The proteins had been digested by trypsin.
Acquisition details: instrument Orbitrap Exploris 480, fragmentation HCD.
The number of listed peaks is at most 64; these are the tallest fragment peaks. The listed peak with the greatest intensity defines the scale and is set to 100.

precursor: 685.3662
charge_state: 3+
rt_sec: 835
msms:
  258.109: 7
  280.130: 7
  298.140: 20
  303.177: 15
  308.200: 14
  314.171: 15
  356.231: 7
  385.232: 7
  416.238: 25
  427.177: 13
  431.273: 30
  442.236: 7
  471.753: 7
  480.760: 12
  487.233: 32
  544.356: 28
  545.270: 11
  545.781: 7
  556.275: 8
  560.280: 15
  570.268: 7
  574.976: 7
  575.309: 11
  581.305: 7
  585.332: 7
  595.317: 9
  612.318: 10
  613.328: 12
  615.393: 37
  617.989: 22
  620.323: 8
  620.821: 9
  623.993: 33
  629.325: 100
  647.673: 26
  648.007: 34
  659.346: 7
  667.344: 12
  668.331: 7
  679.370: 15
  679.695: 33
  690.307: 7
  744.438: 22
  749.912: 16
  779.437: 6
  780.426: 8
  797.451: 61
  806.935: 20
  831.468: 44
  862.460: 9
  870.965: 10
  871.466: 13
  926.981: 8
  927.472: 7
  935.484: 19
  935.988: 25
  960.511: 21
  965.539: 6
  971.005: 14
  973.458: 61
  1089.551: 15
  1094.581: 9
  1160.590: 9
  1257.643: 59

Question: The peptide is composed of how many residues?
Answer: A total of 18 residues.

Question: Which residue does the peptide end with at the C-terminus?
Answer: Arginine, symbol R.

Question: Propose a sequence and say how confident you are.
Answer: LAEQNKIPAEESEAIKQR (almost certain, 99%)

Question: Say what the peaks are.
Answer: 303.177 y2 +QR; 431.273 y3 +K; 544.356 y4 +I; 615.393 y5 +A; 308.200 y5^2; 744.438 y6 +E; 831.468 y7 +S; 416.238 y7^2; 960.511 y8 +E; 480.760 y8^2; 1089.551 y9 +E; 1160.590 y10 +A; 1257.643 y11 +P; 629.325 y11^2; 749.912 y13^2 +KI; 806.935 y14^2 +N; 870.965 y15^2 +Q; 935.484 y16^2 +E; 623.993 y16^3; 971.005 y17^2 +A; 647.673 y17^3; 314.171 b3 +LAE; 556.275 b5 +QN; 797.451 b7 +KI; 965.539 b9 +PA; 1094.581 b10 +E; 612.318 b11^2 +E; 471.753 y8-18^2; 620.323 y11-18^2; 862.460 y15-17^2; 926.981 y16-17^2; 667.344 b6-17; 779.437 b7-18; 780.426 b7-17; 679.370 precursor-18^3; 679.695 precursor-17^3; 258.109 int. EQ; 280.130 int. PAE-18; 298.140 int. PAE; 356.231 int. NKI; 620.821 y11-18^2+i; 648.007 y17^3+i; 871.466 y15^2+i; 935.988 y16^2+i